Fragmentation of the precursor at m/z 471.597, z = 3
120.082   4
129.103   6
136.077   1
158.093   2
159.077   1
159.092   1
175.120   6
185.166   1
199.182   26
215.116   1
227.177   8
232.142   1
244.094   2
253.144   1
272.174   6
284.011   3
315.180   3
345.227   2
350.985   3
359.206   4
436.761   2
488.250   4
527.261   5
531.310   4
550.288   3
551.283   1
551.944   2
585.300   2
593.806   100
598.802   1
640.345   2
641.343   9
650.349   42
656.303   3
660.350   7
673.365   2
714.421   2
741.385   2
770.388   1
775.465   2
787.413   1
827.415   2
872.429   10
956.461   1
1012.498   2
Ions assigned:
175.12: y1 +R
232.14: y2 +G
345.23: y3 +L
531.31: y4 +W
660.35: y5 +E
872.43: y7 +PD
550.29: y9++ +AR
593.81: y10++ +S
650.35: y11++ +L
227.18: b2 +IL
158.09: y1-NH3
215.12: y2-NH3
641.34: y11-H2O++
199.18: a2
159.08: internal-SA
315.18: internal-SAR
159.09: imm(W)
Candidates, best first: {"ILSARPDEWLGR": 0.99}
PTMs: none; Backbone bonds with an ion: 9 of 11; From protein: Chondroitin sulfate glucuronyltransferase (CHPF2, Q9P2E5); Observed mass: 1411.769 Da

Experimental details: Sample from Homo sapiens. Fragmented using HCD.